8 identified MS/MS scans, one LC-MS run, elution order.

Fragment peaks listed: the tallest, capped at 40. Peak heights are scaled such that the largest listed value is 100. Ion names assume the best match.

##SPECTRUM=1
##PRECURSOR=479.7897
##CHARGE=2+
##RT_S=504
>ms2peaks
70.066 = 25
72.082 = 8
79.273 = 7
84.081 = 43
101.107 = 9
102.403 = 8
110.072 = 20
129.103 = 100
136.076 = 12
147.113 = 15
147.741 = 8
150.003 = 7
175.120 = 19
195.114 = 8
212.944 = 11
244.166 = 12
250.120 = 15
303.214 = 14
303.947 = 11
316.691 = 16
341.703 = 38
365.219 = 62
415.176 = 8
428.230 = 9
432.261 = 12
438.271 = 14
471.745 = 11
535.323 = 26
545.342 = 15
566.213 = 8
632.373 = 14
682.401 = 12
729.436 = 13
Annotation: 147.113: y1 +K | 244.166: y2 +P | 438.271: y4 +PP | 535.323: y5 +P | 632.373: y6 +P | 316.691: y6 2+ | 729.436: y7 +P | 365.219: y7 2+ | 129.103: y1-H2O | 101.107: a1 | 70.066: imm. P | 84.081: imm. K-NH3
Interpretation: KTPPPPPPK - 0.99
Cleavages seen: 6 of 8

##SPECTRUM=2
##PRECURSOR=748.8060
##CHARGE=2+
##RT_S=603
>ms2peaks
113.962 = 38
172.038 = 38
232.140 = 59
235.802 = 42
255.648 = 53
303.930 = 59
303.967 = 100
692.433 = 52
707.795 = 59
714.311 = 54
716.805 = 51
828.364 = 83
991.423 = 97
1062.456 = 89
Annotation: 232.140: y2 +GR | 714.311: y6 | 828.364: y7 +N | 991.423: y8 +Y | 1062.456: y9 +A | 716.805: precursor-CH4SO 2+
Interpretation: EAM[Oxidation]SAYNSHEEGR - 0.90
Cleavages seen: 5 of 12

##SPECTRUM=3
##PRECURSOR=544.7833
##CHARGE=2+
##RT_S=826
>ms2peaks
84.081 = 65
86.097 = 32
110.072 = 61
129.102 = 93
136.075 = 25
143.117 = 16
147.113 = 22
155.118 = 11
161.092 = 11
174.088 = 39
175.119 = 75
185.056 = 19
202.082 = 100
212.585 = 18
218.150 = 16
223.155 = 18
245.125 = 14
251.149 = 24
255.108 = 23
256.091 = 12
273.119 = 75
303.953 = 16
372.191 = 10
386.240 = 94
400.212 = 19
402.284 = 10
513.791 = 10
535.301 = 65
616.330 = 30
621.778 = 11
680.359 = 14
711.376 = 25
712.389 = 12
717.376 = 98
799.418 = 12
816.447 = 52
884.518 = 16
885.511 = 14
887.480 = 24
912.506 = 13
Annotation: 147.113: y1 +K | 218.150: y2 +A | 386.240: y4 +PA | 616.330: y6 +TE | 717.376: y7 +T | 816.447: y8 +V | 887.480: y9 +A | 202.082: b2 +NS | 273.119: b3 +A | 372.191: b4 +V | 129.102: y1-H2O | 799.418: y8-NH3 | 400.212: y8-NH3 2+ | 185.056: b2-NH3 | 255.108: b3-H2O | 256.091: b3-NH3 | 174.088: a2 | 245.125: a3 | 84.081: imm. K-NH3
Interpretation: NSAVTTEPAAK - 0.99
Cleavages seen: 7 of 10

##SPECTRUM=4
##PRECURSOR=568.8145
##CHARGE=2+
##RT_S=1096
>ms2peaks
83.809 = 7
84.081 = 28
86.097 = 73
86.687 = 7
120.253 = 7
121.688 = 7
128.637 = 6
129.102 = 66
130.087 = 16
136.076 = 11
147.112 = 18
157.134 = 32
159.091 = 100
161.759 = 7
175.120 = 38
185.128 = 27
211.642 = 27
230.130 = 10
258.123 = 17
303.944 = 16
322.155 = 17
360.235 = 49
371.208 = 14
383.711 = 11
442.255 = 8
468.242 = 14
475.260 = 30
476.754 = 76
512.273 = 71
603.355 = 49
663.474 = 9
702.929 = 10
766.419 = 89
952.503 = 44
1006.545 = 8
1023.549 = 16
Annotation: 175.120: y1 +R | 360.235: y3 +GK | 475.260: y4 +D | 603.355: y5 +K | 766.419: y6 +Y | 383.711: y6 2+ | 952.503: y7 +W | 476.754: y7 2+ | 1023.549: y8 +A | 512.273: y8 2+ | 185.128: b2 +IA | 371.208: b3 +W | 468.242: y7-NH3 2+ | 157.134: a2 | 230.130: int(AW-CO) | 258.123: int(AW) | 84.081: imm. K-NH3 | 86.097: imm. L/I | 136.076: imm. Y | 159.091: imm. W
Interpretation: IAWYKDGKR - 0.99
Cleavages seen: 7 of 8

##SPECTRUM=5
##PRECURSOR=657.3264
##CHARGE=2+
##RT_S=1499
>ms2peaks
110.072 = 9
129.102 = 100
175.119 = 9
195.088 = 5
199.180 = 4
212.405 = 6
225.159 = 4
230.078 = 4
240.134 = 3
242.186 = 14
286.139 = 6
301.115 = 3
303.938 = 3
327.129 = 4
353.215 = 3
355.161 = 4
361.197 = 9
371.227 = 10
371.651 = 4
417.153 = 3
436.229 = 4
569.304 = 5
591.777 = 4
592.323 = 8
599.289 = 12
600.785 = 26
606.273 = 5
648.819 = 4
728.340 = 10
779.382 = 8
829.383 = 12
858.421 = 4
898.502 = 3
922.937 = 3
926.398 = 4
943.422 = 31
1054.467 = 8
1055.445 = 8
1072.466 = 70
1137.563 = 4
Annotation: 175.119: y1 +R | 436.229: y3 +NF | 599.289: y4 +Y | 728.340: y5 +E | 829.383: y6 +T | 943.422: y7 +N | 1072.466: y8 +E | 600.785: y9 2+ +K | 242.186: b2 +LK | 371.227: b3 +E | 926.398: y7-NH3 | 1054.467: y8-H2O | 1055.445: y8-NH3 | 591.777: y9-H2O 2+ | 225.159: b2-NH3 | 353.215: b3-H2O | 648.819: precursor-NH3 2+
Interpretation: LKENTEYNFR - 0.99
Cleavages seen: 8 of 9

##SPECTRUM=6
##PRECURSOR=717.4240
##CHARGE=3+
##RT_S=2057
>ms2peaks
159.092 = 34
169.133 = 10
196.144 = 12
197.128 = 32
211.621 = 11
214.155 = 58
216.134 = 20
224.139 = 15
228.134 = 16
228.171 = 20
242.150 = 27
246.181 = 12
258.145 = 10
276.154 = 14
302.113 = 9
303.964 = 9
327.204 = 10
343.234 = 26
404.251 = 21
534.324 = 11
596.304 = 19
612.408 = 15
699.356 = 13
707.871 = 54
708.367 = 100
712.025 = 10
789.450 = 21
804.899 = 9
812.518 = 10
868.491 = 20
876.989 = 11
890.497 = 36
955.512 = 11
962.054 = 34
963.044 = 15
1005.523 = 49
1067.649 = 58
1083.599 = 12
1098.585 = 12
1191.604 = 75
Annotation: 246.181: y2 +VK | 612.408: y6 | 812.518: y8 +TV | 1067.649: y11 +PSA | 534.324: y11 2+ | 876.989: y18 2+ | 962.054: y20 2+ +AV | 228.171: b2 +VK | 868.491: b9 | 955.512: b10 +S | 1083.599: b11 +K | 789.450: b17-H2O 2+ | 228.134: int(AGV) | 258.145: int(TVG)
Interpretation: VKAVNEAGVSKPSATVGPVIVK - 0.90
Cleavages seen: 8 of 21
Likely co-fragmented peptide: QLWDTANTVKEK/2 at m/z 716.88, with 242.150: b2 | 276.154: y2 | 404.251: y3 | 890.497: y8 | 1005.523: y9 | 1191.604: y10

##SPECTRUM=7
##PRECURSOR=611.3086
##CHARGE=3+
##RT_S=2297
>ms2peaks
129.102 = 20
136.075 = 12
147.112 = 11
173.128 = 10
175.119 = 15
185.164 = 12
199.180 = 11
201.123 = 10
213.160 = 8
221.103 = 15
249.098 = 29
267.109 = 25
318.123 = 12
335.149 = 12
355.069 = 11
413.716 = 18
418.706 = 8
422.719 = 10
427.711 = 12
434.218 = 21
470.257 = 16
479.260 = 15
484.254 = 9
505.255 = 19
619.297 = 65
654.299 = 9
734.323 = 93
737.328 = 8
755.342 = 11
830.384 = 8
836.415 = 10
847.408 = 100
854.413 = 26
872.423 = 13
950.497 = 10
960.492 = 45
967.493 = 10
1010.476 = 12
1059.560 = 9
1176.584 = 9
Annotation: 175.119: y1 +R | 335.149: y2 +C[Carbamidomethyl] | 434.218: y3 +V | 505.255: y4 +A | 619.297: y5 +N | 734.323: y6 +D | 847.408: y7 +L | 960.492: y8 +I | 1059.560: y9 +V | 267.109: b2 +EH | 872.423: b8 | 318.123: y2-NH3 | 830.384: y7-NH3 | 249.098: b2-H2O | 654.299: b6-H2O | 755.342: b7-H2O | 854.413: b8-H2O | 427.711: b8-H2O 2+ | 967.493: b9-H2O | 484.254: b9-H2O 2+ | 173.128: int(TV-CO) | 185.164: int(VI-CO) | 201.123: int(TV) | 213.160: int(VI) | 136.075: imm. Y
Interpretation: EHGGKYTVILDNAVC[Carbamidomethyl]R - 0.99
Cleavages seen: 10 of 15

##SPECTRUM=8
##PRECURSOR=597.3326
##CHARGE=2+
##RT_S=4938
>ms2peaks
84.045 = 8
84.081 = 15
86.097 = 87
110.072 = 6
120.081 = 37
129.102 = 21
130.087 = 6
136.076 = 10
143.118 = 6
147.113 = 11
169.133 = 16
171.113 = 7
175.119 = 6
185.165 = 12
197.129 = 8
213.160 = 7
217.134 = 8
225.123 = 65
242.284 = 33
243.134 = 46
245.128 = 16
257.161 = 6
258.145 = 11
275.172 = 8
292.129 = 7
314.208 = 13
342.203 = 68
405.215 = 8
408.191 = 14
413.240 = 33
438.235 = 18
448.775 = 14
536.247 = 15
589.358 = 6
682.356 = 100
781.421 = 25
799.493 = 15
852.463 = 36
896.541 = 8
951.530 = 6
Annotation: 147.113: y1 +K | 275.172: y2 +Q | 438.235: y3 +Y | 682.356: y5 +PF | 781.421: y6 +V | 852.463: y7 +A | 951.530: y8 +V | 243.134: b2 +[Acetyl]-SL | 342.203: b3 +V | 413.240: b4 +A | 129.102: y1-H2O | 130.087: y1-NH3 | 257.161: y2-H2O | 258.145: y2-NH3 | 225.123: b2-H2O | 314.208: a3 | 143.118: int(VA-CO) | 169.133: int(VP-CO) | 171.113: int(VA) | 185.165: int(LV-CO) | 197.129: int(VP) | 213.160: int(LV) | 217.134: int(PF-CO) | 245.128: int(PF) | 292.129: int(YQ) | 408.191: int(PFY) | 536.247: int(PFYQ) | 84.045: imm. Q-NH3 | 84.081: imm. K-NH3 | 86.097: imm. L/I | 120.081: imm. F | 136.076: imm. Y
Interpretation: [Acetyl]-SLVAVPFYQK - 0.99
Cleavages seen: 7 of 9

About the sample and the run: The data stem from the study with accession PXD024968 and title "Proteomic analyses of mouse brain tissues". Sample organism: Mus musculus. Protease used: trypsin. Peptides were fragmented with HCD and the spectra were recorded on Q Exactive HF.